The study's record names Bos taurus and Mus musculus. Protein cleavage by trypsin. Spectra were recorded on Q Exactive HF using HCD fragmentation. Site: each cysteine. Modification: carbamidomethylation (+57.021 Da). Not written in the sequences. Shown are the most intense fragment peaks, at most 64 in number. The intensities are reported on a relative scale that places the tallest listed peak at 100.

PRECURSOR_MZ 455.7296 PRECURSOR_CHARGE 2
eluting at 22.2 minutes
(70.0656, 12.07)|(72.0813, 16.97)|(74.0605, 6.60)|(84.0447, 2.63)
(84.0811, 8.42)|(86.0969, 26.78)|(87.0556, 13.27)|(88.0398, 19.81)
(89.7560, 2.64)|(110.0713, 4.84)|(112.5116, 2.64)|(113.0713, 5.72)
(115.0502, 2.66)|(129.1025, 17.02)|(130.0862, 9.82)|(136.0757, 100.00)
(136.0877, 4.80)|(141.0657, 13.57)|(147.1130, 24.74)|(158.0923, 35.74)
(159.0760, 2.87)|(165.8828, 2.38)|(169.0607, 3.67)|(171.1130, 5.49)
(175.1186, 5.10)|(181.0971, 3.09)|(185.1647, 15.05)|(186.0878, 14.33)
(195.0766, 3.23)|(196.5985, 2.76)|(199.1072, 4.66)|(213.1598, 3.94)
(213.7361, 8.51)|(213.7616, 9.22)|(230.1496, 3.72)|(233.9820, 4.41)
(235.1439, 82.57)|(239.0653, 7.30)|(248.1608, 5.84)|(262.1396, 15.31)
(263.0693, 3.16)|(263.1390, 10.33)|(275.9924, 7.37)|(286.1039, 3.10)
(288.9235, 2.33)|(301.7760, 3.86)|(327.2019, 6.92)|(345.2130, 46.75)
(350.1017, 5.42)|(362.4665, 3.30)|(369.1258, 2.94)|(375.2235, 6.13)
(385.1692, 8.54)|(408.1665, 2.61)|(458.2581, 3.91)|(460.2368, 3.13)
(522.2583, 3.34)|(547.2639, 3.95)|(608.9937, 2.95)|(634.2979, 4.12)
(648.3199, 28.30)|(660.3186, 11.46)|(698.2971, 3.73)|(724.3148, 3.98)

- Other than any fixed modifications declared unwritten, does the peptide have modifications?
  No modification to report.

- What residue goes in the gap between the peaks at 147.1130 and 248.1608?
  gap=101.0478; residue=threonine (T); residue mass=101.0477

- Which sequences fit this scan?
  YVTSDPTK (prob. 0.99)

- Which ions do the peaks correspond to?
  y1 147.1130
y2 248.1608
y3 345.2130
y4 460.2368
y6 648.3199
b2 263.1390
y1-H2O 129.1025
y1-NH3 130.0862
y2-H2O 230.1496
y3-H2O 327.2019
a2 235.1439
internal PT-CO 171.1130
internal PT-H2O 181.0971
internal PT 199.1072
Imm-P 70.0656
Imm-V 72.0813
Imm-T 74.0605
Imm-K-NH3 84.0811
Imm-D 88.0398
Imm-Y 136.0757

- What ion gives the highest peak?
  The ion Imm-Y accounts for m/z 136.0757: the immonium ion of tyrosine.

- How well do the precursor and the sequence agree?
  Compared with the calculated m/z (455.7295), the error amounts to +0.3 ppm.